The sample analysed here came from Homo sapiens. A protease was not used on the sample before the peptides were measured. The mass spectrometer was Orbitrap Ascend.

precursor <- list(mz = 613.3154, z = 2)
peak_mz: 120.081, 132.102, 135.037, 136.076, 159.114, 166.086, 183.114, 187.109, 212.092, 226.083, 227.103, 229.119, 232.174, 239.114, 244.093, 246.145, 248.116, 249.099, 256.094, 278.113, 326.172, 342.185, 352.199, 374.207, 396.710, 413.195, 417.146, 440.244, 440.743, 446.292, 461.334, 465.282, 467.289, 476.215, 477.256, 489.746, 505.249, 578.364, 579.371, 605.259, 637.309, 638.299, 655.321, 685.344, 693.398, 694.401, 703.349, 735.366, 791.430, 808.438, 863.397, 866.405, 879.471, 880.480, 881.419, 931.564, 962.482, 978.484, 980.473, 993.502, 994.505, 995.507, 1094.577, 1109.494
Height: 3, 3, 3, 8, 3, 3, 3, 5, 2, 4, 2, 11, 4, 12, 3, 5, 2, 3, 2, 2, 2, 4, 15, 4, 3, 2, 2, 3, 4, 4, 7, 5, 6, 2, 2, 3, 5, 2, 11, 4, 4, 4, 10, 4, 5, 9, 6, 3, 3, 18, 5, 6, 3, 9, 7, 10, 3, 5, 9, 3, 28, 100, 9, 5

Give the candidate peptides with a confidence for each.
QHFLEPEVNL
Estimated probability: 99%

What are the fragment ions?
132.102 y1
246.145 y2
413.195 b3
655.321 b5
881.419 b7
229.119 y2-NH3
248.116 b2-H2O
249.099 b2-NH3
637.309 b5-H2O
638.299 b5-NH3
962.482 b8-H2O
120.081 F immonium
Looks chimeric with: THIILDNADVL/2 at m/z 612.34, with b2 239.114, b3 352.199, b4 465.282, b5 578.364, b6 693.398, b9 993.502